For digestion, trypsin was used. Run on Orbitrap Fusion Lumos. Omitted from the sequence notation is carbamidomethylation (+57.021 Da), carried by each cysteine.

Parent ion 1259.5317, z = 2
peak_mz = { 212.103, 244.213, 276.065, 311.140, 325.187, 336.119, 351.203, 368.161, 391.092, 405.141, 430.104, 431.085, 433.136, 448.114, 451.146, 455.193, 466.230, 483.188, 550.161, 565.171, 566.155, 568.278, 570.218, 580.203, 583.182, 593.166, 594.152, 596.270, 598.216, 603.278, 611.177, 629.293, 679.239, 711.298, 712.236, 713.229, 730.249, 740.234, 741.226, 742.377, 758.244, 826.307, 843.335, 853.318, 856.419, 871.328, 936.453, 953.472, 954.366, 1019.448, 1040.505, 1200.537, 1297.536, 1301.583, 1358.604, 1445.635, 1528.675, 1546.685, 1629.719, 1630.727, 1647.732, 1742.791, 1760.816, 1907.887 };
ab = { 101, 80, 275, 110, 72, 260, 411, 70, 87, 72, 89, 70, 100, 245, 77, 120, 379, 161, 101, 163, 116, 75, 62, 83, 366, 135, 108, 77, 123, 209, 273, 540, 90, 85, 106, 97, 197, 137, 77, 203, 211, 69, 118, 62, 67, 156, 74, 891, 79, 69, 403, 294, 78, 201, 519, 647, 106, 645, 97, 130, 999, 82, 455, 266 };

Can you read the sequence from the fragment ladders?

From precursor m/z 1259.5317 and charge 2+, the neutral mass comes to 2517.049 Da.

The y series is read from the C-terminus and starts from water plus a proton (19.018):
y? 351.203: +332.185 = a gap that this step does not resolve
y? 466.230: +115.027 = D
y? 629.293: +163.063 = Y
y? 742.377: +113.084 = L/I
y? 856.419: +114.042 = N
y? 953.472: +97.053 = P
y? 1040.505: +87.033 = S
y? 1200.537: +160.032 = C(+57.02)
y? 1301.583: +101.046 = T
y? 1358.604: +57.021 = G
y? 1445.635: +87.031 = S
y? 1546.685: +101.050 = T
y? 1647.732: +101.047 = T
y? 1760.816: +113.084 = L/I
y? 1907.887: +147.071 = F
From the last y ion to the intact peptide (MH+): 610.17 = a gap that this step does not resolve

b ions read from the N-terminal end; the starting point is a proton (1.007):
b2 276.065: +275.058 = a gap that fits C(+57.02) + D (order open)
b3 391.092: +115.027 = tentatively D
b4 448.114: +57.022 = G
b5 611.177: +163.063 = Y
b6 758.244: +147.067 = F
b7 871.328: +113.084 = L/I

Sequence with mass gaps: [275.058 Da][115.027 Da]GYFLTTSGTCSPNLYD[332.185 Da]. L is written for L/I.

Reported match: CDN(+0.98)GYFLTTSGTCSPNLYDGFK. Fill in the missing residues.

275.058: C(+57.02)D, 275.058 by calculation
115.027: N(+0.98), 115.027 by calculation
332.185: GFK, 332.185 by calculation
Peptide mass: 2517.046 Da (calculated).

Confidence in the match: confident
Fragment annotation: [(351.20, "y3"), (466.23, "y4"), (629.29, "y5"), (742.38, "y6"), (856.42, "y7"), (953.47, "y8"), (1040.51, "y9"), (1200.54, "y10"), (1301.58, "y11"), (1358.60, "y12"), (1445.64, "y13"), (1546.69, "y14"), (1647.73, "y15"), (1760.82, "y16"), (1907.89, "y17"), (276.07, "b2"), (391.09, "b3"), (448.11, "b4"), (611.18, "b5"), (758.24, "b6"), (871.33, "b7"), (936.45, "y8-NH3"), (1528.68, "y14-H2O"), (1629.72, "y15-H2O"), (1742.79, "y16-H2O"), (430.10, "b4-H2O"), (431.09, "b4-NH3"), (593.17, "b5-H2O"), (594.15, "b5-NH3"), (740.23, "b6-H2O"), (741.23, "b6-NH3"), (853.32, "b7-H2O"), (954.37, "b8-H2O"), (583.18, "a5"), (730.25, "a6"), (843.34, "a7"), (212.10, "int(PN)"), (311.14, "int(YF)"), (325.19, "int(PNL)"), (336.12, "int(N(+0.98)GY)"), (368.16, "int(GYF)"), (451.15, "int(DN(+0.98)GY)"), (483.19, "int(N(+0.98)GYF)"), (603.28, "int(PNLYD)"), (1630.73, "y15-H2O isotope")]